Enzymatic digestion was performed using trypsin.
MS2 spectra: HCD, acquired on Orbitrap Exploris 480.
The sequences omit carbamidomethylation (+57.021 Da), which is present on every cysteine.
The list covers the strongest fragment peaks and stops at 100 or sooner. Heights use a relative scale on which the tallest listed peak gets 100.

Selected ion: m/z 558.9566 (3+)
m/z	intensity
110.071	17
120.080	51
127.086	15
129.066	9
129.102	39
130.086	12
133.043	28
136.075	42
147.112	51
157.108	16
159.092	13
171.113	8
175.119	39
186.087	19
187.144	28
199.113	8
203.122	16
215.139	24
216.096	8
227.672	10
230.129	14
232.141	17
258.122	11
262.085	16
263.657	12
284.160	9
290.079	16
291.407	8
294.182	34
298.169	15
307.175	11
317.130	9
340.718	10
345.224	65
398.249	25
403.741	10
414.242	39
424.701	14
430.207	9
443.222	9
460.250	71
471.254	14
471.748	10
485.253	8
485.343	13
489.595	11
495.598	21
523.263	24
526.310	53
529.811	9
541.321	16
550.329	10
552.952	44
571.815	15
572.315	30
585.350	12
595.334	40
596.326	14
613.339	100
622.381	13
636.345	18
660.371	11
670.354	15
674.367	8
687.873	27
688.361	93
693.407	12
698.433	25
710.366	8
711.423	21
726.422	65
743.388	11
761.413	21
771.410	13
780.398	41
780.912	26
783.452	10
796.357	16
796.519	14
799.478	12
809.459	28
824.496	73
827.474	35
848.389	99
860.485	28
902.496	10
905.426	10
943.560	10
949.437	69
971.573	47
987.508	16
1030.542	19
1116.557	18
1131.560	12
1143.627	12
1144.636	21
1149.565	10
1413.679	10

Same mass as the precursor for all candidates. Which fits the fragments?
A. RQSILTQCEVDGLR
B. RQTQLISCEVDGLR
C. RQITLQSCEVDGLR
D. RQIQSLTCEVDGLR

It is D, RQIQSLTCEVDGLR.

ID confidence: 99%
Assigned peaks: 133.043 (Imm-C(cam)), 157.108 (y1-H2O), 171.113 (int(GL)), 175.119 (y1), 187.144 (int(LT-CO)), 215.139 (int(LT)), 216.096 (int(QS)), 262.085 (int(TC)), 263.657 (b4++), 290.079 (int(CE)), 298.169 (b5-H2O++), 307.175 (b5++), 345.224 (y3), 398.249 (b3), 414.242 (b7++), 424.701 (y7++), 443.222 (y4-NH3), 460.250 (y4), 485.253 (b8-H2O++), 526.310 (b4), 552.952 (p-H2O+++), 595.334 (b5-H2O), 596.326 (b5-NH3), 613.339 (b5), 670.354 (y6-H2O), 688.361 (y6), 698.433 (a6), 726.422 (b6), 799.478 (a7), 809.459 (b7-H2O), 827.474 (b7), 848.389 (y7), 949.437 (y8), 987.508 (b8), 1116.557 (b9), 1131.560 (y10-H2O), 1149.565 (y10)